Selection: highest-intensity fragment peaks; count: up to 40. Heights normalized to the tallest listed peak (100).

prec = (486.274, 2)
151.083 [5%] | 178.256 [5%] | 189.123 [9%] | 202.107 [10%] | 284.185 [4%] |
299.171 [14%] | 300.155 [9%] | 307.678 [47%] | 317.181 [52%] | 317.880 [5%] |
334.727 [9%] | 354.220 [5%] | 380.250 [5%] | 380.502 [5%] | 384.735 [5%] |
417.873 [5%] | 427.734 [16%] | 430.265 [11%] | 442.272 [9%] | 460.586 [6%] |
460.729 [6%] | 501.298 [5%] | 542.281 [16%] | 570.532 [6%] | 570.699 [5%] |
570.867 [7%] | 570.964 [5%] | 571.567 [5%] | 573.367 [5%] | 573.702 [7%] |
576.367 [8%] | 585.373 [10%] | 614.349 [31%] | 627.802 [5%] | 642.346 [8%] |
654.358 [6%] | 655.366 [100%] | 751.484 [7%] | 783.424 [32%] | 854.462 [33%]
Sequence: LLDEAIQAV (99%)
Modifications: none
Monoisotopic mass: 970.5335 Da
Explained intensity: 52%
Cleavages seen: 5 of 8
Organism: Homo sapiens
Observed mass: 970.533 Da
Order not fixed by the main ion series: L1-E4
Assignments:
189.123  y2
317.181  y3
430.265  y4
501.298  y5
542.281  b5
655.366  b6
783.424  b7
854.462  b8
299.171  y3-H2O
300.155  y3-NH3

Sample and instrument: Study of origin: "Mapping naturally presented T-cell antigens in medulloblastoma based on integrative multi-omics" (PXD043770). Sample from Homo sapiens. There was no protease digestion in this experiment. MS2 spectra: CID, acquired on Orbitrap Fusion Lumos.